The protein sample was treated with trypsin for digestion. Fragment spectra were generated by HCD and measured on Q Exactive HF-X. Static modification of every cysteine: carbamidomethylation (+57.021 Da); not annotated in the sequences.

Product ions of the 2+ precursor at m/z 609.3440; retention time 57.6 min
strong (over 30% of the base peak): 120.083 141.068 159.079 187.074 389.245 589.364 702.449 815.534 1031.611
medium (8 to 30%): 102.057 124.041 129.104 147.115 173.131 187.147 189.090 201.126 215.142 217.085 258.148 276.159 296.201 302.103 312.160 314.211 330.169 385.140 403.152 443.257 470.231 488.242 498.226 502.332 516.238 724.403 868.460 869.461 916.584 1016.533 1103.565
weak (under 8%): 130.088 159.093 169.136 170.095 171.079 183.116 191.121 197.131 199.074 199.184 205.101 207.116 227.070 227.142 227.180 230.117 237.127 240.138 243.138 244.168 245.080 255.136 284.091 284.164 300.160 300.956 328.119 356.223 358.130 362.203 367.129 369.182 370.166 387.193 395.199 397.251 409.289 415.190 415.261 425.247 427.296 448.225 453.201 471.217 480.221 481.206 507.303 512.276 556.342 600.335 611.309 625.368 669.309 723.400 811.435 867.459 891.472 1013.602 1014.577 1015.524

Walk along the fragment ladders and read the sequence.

Precursor m/z 609.3440, charge 2+, neutral mass 1216.673 Da.

y series read C-terminus first; origin at water plus a proton (19.018):
y1 147.115: +128.097 = K
y2 276.159: +129.044 = E
y3 389.245: +113.086 = L/I
y4 502.332: +113.087 = L/I
y5 589.364: +87.032 = S
y6 702.449: +113.085 = L/I
y7 815.534: +113.085 = L/I
y8 916.584: +101.050 = T
y9 1031.611: +115.027 = D
Difference between MH+ and the last y ion: 186.07 = tentatively W, or A + D, or E + G, order unknown

b series (read from the N-terminus; start 1.007, a proton):
b? 187.074: +186.067 = tentatively W, or A + D, or E + G, order unknown
b? 302.103: +115.029 = D
b? 403.152: +101.049 = T
b? 516.238: +113.086 = L/I

Sequence with mass gaps: (186.067 Da)DTLLSLLEK. Any L could be I.

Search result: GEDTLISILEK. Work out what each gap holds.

The gap of 186.067 is GE, calculated 186.064.
Its calculated mass is 1216.655 Da, and the precursor gives 1216.673.

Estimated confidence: almost certain
Assignments:
mz,ion
102.057,E immonium
129.104,y1-H2O+
130.088,y1-NH3+
147.115,y1+
159.079,a2+
173.131,int. IS-CO
183.116,int. IS-H2O
187.074,b2+
187.147,int. TL-CO
189.090,int. DT-CO
197.131,int. TL-H2O
199.074,int. DT-H2O
199.184,int. LI-CO
201.126,int. IS
215.142,int. TL
217.085,int. DT
227.070,int. ED-H2O
227.180,int. LI
243.138,int. LE
245.080,int. ED
258.148,y2-H2O+
276.159,y2+
284.091,b3-H2O+
296.201,int. LIS-H2O
302.103,b3+
312.160,int. DTL-H2O
314.211,int. LIS
330.169,int. DTL
356.223,int. ILE
385.140,b4-H2O+
389.245,y3+
403.152,b4+
415.261,int. TLIS
427.296,int. LISI
443.257,int. DTLI
488.242,a5+
498.226,b5-H2O+
502.332,y4+
507.303,y9-H2O++
516.238,b5+
589.364,y5+
600.335,parent-H2O++
611.309,b6-H2O+
702.449,y6+
811.435,b8-H2O+
815.534,y7+
916.584,y8+
1013.602,y9-H2O+
1014.577,y9-NH3+
1031.611,y9+